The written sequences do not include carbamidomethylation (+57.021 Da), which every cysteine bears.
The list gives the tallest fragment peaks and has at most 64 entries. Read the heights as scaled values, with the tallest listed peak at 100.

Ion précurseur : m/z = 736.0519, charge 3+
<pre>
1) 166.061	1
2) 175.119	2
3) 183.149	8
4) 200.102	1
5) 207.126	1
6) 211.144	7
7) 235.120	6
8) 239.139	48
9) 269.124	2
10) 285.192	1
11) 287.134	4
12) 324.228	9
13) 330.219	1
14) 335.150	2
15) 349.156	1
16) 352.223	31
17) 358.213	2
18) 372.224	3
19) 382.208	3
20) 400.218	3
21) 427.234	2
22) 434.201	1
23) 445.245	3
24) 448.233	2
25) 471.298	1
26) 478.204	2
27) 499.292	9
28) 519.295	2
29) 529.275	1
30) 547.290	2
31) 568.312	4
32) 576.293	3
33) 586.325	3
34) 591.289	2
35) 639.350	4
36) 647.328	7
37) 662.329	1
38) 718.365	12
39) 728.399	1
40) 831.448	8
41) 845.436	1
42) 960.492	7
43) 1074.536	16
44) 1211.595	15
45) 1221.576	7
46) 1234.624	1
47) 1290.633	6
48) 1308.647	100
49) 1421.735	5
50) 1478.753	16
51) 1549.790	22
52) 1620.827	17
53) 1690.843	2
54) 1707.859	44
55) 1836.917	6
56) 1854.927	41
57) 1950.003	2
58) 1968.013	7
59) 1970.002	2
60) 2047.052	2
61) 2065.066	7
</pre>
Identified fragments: 175.119 y1+ | 200.102 AQ internal | 207.126 PH-CO internal | 211.144 a2+ | 235.120 PH internal | 239.139 b2+ | 287.134 SAAG internal | 324.228 a3+ | 335.150 y2+ | 352.223 b3+ | 358.213 PLF internal | 445.245 PLFS internal | 448.233 y3+ | 471.298 a4+ | 478.204 PHNE internal | 499.292 b4+ | 568.312 b5-H2O+ | 576.293 y4+ | 586.325 b5+ | 591.289 PHNEI internal | 639.350 b6-H2O+ | 647.328 y5+ | 662.329 PHNEIA internal | 718.365 y6+ | 728.399 b7+ | 831.448 y7+ | 845.436 y16-H2O++ | 960.492 y8+ | 1074.536 y9+ | 1211.595 y10+ | 1290.633 y11-H2O+ | 1308.647 y11+ | 1421.735 y12+ | 1478.753 y13+ | 1549.790 y14+ | 1620.827 y15+ | 1690.843 y16-NH3+ | 1707.859 y16+ | 1836.917 y17-H2O+ | 1854.927 y17+ | 1950.003 y18-H2O+ | 1968.013 y18+ | 2047.052 y19-H2O+ | 2065.066 y19+
Matches:
1) [Formyl]-IPLFSAAGLPHNEIAAQICR - fairly confident
Mods: formylation on the N-terminus
Molecular formula: C98H156N28O28S
Monoisotopic mass: 2205.1365 Da
Explained intensity: 92%
Neutral mass: 2205.134 Da
Residues whose order the peaks leave open: none

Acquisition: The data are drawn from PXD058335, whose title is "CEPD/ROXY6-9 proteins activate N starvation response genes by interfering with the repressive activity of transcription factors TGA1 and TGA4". The biological material was derived from Arabidopsis thaliana. Proximity labeling (TurboID) was used to identify proteins near the glutaredoxin-like protein ROXY9/CEPD in Arabidopsis roots, to understand how CEPDs activate nitrogen starvation response genes through TGA1/TGA4 transcription factors. Roots from UBQ10:HA2-TurboID-ROXY9 lines (cepd quadruple mutant background) and a UBQ10:HA2-TurboID control line, grown under full-nutrition or full-to-low nitrogen transfer regimes, were biotin-labeled in 4 independent experiments. Digestion was done with trypsin. Which instrument? Q Exactive HF. These are deconvoluted peaks, so an ion of higher charge, the precursor included, can appear at its 1+ m/z.